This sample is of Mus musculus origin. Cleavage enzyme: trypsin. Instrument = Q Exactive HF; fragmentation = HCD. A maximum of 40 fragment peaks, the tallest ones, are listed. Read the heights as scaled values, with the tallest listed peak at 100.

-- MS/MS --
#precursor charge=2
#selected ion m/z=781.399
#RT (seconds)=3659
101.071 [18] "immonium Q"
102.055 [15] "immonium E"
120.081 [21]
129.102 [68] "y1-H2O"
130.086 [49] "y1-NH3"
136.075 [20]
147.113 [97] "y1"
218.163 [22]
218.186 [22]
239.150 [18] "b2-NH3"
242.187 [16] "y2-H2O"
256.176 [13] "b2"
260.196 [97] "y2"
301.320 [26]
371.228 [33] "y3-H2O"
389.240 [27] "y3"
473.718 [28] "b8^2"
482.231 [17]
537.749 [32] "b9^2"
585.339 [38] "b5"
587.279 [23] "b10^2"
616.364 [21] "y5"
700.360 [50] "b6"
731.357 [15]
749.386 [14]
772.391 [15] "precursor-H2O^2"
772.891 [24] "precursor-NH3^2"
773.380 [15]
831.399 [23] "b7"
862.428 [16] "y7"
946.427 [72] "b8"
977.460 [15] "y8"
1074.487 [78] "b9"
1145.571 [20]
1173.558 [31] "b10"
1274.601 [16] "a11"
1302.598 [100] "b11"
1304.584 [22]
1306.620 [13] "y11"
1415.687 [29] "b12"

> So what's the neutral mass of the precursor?
Take the m/z, subtract 1.00728, multiply what remains by 2, and you get 1560.783 Da.

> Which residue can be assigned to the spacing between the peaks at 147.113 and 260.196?
The spacing comes out at 113.083. That corresponds to leucine or isoleucine (L/I), residue mass 113.084.

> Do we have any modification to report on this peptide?
None.

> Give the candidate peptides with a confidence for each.
VRITDDMDQVELK
Conf.: 99%
Next best: nothing close

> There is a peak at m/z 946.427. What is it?
m/z 946.427 = b8; the first 8 residues (VRITDDMD), charge 1+.

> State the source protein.
DnaJ homolog subfamily A member 4 (Dnaja4, Q9JMC3), residues 353 to 365.

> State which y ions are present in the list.
y1, y2, y3, y5, y7, y8 and y11.